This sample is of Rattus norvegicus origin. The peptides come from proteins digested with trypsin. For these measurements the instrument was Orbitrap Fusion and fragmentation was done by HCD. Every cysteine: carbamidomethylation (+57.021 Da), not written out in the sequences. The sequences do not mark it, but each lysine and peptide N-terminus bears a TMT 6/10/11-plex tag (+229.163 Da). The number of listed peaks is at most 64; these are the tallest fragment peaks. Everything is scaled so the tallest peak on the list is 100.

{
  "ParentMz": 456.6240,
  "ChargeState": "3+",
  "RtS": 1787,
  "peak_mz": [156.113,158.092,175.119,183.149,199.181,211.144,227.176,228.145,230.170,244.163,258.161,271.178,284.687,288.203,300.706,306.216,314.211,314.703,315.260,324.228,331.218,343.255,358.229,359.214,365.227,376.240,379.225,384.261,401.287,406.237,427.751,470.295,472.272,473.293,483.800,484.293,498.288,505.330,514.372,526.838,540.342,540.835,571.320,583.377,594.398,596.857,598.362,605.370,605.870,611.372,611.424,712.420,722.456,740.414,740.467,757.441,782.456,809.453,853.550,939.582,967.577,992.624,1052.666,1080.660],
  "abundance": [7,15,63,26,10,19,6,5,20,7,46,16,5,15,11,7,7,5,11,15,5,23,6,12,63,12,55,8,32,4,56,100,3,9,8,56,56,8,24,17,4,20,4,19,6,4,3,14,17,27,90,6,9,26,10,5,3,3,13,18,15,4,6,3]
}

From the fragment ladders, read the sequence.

A precursor at m/z 456.6240 with charge 3+ means a neutral mass of 1366.850 Da.

Reading the y ions from the C-terminus, with water plus a proton (19.018) as the start:
y1 175.119: +156.101 = R
y2 288.203: +113.084 = L/I
y3 401.287: +113.084 = L/I
y4 514.372: +113.085 = L/I
y5 611.424: +97.052 = P
y6 740.467: +129.043 = E
y7 853.550: +113.083 = L/I
Step from the final y ion to the whole peptide (MH+): 514.31 = a mass that would fit E + R, or V + W, after taking off the terminal +229.16

With a proton (1.007) as the starting point, the b ladder from the N-terminus reads:
b1 359.214: +358.207 = E with the terminal +229.16
b 757.441: +398.227 = a gap of unknown composition
b 967.577: +210.136 = a mass that would fit L/I + P
b 1080.660: +113.083 = L/I
MH+ minus water minus the last b ion: 269.19 = a mass that would fit L/I + R

From b 359.214, y 853.550 and the neutral mass: 156.10 = R

The spectrum is assigned to ERLEPIILR, calculated mass 1366.850 Da. The ladders do not distinguish L from I.

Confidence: 99%
Ion assignments:
158.092	y1-NH3+
175.119	y1+
183.149	internal-PI-CO
199.181	internal-II-CO
211.144	internal-PI
227.176	internal-II
230.170	cleaved tag
258.161	b2++
271.178	y2-NH3+
288.203	y2+
306.216	y5++
314.703	b3++
324.228	internal-PII
331.218	a1+
359.214	b1+
379.225	b4++
384.261	y3-NH3+
401.287	y3+
427.751	b5++
484.293	b6++
498.288	b2-NH3+
505.330	y8++
514.372	y4+
540.835	b7++
594.398	y5-NH3+
611.372	b3-NH3+
611.424	y5+
722.456	y6-H2O+
740.414	b4-NH3+
740.467	y6+
757.441	b4+
853.550	y7+
939.582	a6+
967.577	b6+
992.624	y8-NH3+
1052.666	a7+
1080.660	b7+